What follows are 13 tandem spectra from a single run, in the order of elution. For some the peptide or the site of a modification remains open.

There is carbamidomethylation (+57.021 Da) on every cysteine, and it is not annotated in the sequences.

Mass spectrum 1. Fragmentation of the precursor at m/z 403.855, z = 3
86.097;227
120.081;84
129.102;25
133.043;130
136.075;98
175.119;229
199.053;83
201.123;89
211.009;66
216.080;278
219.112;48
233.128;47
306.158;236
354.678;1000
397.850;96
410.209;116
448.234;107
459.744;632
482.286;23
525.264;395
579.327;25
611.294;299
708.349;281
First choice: CMVRVEEMR [95%]
Monoisotopic mass: 1208.5464 Da
Bond coverage: 5 of 8
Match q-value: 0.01
Source protein: NADH-quinone oxidoreductase subunit C/D (nuoC, Q88FH5)
Taxon: Pseudomonas putida
Order not shown by the fragments: R4-E7
Ions assigned: 175.119 y1 | 306.158 y2 | 410.209 y6++ | 459.744 y7++ | 525.264 y8++ | 133.043 a1 | 397.850 precursor-H2O+++

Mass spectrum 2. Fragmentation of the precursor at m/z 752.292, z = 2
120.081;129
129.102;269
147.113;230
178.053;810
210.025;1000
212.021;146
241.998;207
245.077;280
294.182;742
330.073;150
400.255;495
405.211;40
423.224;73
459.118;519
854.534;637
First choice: unassigned

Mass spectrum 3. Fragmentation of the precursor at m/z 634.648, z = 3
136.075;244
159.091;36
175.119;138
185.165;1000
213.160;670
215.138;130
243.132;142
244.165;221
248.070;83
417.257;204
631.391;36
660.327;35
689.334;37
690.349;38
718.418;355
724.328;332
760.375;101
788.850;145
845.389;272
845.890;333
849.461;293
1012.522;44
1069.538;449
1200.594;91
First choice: VLLESCMGYMSTLGGKR [99%]
Monoisotopic mass: 1900.9209 Da
Bond coverage: 11 of 16
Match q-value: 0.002
Source protein: Dual-specificity RNA methyltransferase RlmN (rlmN, Q88PK0)
Taxon: Pseudomonas putida
Order not shown by the fragments: V1-L2, S5-C6, T12-L13, G14-K16
Ions assigned: 175.119 y1 | 417.257 y4 | 631.391 y6 | 718.418 y7 | 849.461 y8 | 1012.522 y9 | 1069.538 y10 | 1200.594 y11 | 724.328 y13++ | 788.850 y14++ | 845.389 y15++ | 213.160 b2 | 185.165 a2 | 215.138 int(TL) | 243.132 int(LE) | 248.070 int(SC) | 136.075 imm(Y) | 845.890 y15++ isotope

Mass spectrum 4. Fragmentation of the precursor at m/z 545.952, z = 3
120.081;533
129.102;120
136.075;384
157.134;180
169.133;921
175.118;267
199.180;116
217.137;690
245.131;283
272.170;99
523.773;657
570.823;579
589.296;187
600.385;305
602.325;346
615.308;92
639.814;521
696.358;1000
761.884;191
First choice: LMLTMPASMSLERR [65%] / LMLTMPASMSIERR [25%]
The sequence fits with Ile and with Leu.
Ions assigned under the best match: 175.118 y1 | 523.773 y9++ | 589.296 y10++ | 639.814 y11++ | 696.358 y12++ | 761.884 y13++ | 245.131 b2 | 217.137 a2

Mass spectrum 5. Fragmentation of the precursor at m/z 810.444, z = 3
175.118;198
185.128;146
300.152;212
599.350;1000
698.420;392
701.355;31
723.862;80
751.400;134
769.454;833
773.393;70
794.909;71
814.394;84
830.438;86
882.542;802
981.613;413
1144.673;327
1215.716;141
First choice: AIDAKDAEKAQAAYTLAVPVLDR [90%]
Monoisotopic mass: 2428.2962 Da
Bond coverage: 9 of 22
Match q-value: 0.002
Source protein: Small ribosomal subunit protein bS20 (rpsT, A0A2S3W9K5)
Taxon: Pseudomonas putida
Order not shown by the fragments: A1-I2, A4-E8, K9-Y14, P19-D22
Ions assigned: 175.118 y1 | 599.350 y5 | 698.420 y6 | 769.454 y7 | 882.542 y8 | 185.128 b2 | 300.152 b3 | 814.394 b8 | 723.862 b14++

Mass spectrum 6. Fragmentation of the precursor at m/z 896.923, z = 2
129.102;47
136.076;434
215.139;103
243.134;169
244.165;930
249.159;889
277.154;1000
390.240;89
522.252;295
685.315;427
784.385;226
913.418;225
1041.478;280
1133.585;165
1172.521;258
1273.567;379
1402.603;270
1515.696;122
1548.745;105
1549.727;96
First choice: no reliable match

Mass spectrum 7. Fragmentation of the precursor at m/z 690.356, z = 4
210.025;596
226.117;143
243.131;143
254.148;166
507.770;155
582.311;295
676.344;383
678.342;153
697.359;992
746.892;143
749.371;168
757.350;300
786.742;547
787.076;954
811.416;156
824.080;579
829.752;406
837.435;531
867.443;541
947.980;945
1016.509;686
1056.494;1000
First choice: GTLELNVHSSVEVTEESGELRFVAR [90%]
Monoisotopic mass: 2757.3933 Da
Bond coverage: 9 of 24
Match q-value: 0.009
Source protein: Large ribosomal subunit protein uL6 (rplF, Q88QM0)
Taxon: Pseudomonas putida
Order not shown by the fragments: G1-T2, L5-V7, S9-V11, T14-E15, E16-R25
Ions assigned: 582.311 y10++ | 697.359 y12++ | 746.892 y13++ | 811.416 y14++ | 947.980 y17++ | 1016.509 y18++ | 786.742 y21+++ | 829.752 y22+++ | 867.443 y23+++ | 254.148 b3-H2O | 787.076 y21+++ isotope

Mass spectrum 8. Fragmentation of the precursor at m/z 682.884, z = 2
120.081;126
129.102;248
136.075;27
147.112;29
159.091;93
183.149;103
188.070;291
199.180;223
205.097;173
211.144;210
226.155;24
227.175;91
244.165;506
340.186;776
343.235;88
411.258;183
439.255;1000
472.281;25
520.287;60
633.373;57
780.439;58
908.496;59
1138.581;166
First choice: LLTEQFITFPR [95%]
Monoisotopic mass: 1363.7500 Da
Bond coverage: 5 of 10
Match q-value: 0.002
Source protein: Terminase (PP_2309, Q88KI1)
Taxon: Pseudomonas putida
Order not shown by the fragments: T3-E4, T8-R11
Ions assigned: 520.287 y4 | 633.373 y5 | 780.439 y6 | 908.496 y7 | 1138.581 y9 | 227.175 b2 | 439.255 b4-H2O | 199.180 a2 | 120.081 imm(F)

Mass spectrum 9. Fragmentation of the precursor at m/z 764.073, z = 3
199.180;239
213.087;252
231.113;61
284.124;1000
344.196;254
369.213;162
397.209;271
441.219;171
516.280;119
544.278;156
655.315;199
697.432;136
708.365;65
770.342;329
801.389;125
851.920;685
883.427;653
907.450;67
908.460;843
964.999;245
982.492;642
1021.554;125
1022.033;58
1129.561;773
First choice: FTLLLTADSQAADRLEQELR [90%]
Monoisotopic mass: 2289.1965 Da
Bond coverage: 6 of 19
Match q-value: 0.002
Source protein: Transcription-repair-coupling factor (mfd, Q88KZ1)
Taxon: Pseudomonas putida
Order not shown by the fragments: F1-T2, A7-D8, S9-R20
Ions assigned: 708.365 y12++ | 801.389 y14++ | 851.920 y15++ | 908.460 y16++ | 964.999 y17++ | 1021.554 y18++ | 231.113 b2-H2O | 344.196 b3-H2O

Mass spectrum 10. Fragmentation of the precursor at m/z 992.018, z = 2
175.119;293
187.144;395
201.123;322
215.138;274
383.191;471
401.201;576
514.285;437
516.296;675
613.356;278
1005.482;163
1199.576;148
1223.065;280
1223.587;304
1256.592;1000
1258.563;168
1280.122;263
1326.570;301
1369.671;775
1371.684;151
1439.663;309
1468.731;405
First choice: unassigned

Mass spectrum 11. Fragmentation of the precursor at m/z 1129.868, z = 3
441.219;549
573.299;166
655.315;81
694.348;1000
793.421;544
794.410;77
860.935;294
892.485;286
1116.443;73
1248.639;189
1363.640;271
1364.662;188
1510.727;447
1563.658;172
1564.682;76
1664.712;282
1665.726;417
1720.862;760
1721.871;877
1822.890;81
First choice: no peptide assigned

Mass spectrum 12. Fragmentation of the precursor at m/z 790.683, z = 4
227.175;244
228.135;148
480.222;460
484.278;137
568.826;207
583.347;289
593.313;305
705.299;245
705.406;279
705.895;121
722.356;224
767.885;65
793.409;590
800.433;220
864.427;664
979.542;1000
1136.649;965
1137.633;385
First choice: unknown

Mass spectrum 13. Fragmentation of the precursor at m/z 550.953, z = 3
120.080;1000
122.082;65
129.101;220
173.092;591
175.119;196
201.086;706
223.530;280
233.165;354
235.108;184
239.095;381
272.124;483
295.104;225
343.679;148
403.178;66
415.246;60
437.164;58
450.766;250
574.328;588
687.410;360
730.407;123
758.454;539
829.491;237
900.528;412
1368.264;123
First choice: unidentified

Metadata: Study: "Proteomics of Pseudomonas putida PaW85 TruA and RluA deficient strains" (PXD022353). Species: Pseudomonas putida KT2440. The study asks how loss of the tRNA pseudouridine synthases TruA or RluA changes the proteome of Pseudomonas putida, in relation to an elevated mutation frequency. Wild-type, truA deletion and rluA deletion strains were grown in three independent cultures each to mid-log phase and compared by label-free whole-cell proteomics. Sample conditions: strain: PaW85 (KT2440 isogenic); material: whole cells; genotype: rluA deletion; medium: M9 glucose + casamino acids; time: mid-log phase. Digestion protease: trypsin. Analysis was carried out on LTQ Orbitrap XL.